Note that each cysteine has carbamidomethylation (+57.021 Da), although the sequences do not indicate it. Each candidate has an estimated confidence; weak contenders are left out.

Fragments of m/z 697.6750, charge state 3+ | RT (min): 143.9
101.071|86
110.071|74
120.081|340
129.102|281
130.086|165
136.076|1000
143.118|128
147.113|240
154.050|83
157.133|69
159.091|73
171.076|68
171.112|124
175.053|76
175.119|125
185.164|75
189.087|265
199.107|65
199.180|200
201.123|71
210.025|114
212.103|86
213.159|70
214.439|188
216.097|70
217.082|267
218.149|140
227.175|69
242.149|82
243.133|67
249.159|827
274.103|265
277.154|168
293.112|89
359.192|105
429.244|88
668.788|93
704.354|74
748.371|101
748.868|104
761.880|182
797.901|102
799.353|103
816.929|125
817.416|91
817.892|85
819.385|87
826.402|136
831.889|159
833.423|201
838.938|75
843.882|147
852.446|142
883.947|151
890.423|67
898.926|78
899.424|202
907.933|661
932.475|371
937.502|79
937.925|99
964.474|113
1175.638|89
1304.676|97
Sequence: YIYEYLGGPIEVINPNAK with a calcium ion in place of two protons (+37.947 Da) (unlocalised) 40%
Observed mass: 2090.003 Da
Annotation:
ion	m/z
y1-H2O	129.10
y1-NH3	130.09
imm. Y	136.08
int(LG-CO)	143.12
y1	147.11
int(LG)	171.11
int(VI-CO)	185.16
y2-NH3	201.12
int(NP)	212.10
int(VI)	213.16
y2	218.15
a2	249.16
b2	277.15
int(YE)	293.11
y4	429.24
y14++	761.88
y15-NH3++	817.89
y15++	826.40
y16-H2O++	898.93
y16-NH3++	899.42
y16++	907.93
y17++	964.47

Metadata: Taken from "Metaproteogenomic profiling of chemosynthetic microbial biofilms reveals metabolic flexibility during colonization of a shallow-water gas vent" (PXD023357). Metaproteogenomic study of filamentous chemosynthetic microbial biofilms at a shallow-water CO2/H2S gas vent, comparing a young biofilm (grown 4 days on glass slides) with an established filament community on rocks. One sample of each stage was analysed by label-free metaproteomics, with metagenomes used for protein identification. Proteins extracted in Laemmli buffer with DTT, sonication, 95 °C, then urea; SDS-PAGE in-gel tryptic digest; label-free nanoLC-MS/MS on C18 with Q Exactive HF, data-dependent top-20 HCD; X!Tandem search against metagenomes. Enzyme used for proteolysis: trypsin.